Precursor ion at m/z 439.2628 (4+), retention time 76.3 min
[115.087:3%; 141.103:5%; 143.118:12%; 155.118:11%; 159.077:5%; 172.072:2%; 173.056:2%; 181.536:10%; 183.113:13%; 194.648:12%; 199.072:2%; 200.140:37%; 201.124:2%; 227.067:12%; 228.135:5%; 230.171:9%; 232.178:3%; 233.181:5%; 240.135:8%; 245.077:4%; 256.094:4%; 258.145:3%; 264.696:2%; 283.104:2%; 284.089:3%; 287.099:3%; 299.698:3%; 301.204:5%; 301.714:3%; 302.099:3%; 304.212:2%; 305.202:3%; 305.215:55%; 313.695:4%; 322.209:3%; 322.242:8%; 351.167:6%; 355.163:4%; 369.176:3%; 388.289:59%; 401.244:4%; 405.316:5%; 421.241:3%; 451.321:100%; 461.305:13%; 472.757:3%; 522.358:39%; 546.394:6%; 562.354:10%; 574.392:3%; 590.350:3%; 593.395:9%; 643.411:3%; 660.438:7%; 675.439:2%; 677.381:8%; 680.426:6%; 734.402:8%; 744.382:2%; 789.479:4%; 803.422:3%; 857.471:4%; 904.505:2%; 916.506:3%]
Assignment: NLK(tmtpro)EDGISAAK(tmtpro) [very high]
Modified residues: a TMTpro tag on K3 and a TMTpro tag on K11 | Chemical formula: C64[13C]14H134N16[15N]4O24 | Theoretical neutral mass: 1753.0231 Da | Mass error: -0.6 ppm | Intensity explained: 52% | Backbone bonds with an ion: 8 of 10 | Observed mass: 1753.022 Da
Peak assignments: y1 = 451.321 | cleaved tag = 305.215 | y2 = 522.358 | a2 = 200.140 | y3 = 593.395 | int. K(tmtpro)EDG = 734.402 | int. K(tmtpro)ED = 677.381 | int. GIS-H2O = 240.135 | b3 = 660.438 | y4 = 680.426 | b2 = 228.135 | b4 = 789.479 | b3-NH3++ = 322.209 | int. EDG = 302.099 | int. GIS = 258.145 | int. EDG-H2O = 284.089 | b3-NH3 = 643.411 | b6-NH3++ = 472.757 | b5 = 904.505 | int. LK(tmtpro)E = 675.439

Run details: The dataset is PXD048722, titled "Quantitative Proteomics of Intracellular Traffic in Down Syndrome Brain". Sample from Mus musculus. Experimental condition: strain: Ts65Dn x B6C3F1 offspring; material: cerebral cortex synaptic fraction; extract: Triton-insoluble synaptic fraction. The enzyme used for digestion was trypsin. Recorded on Orbitrap Fusion.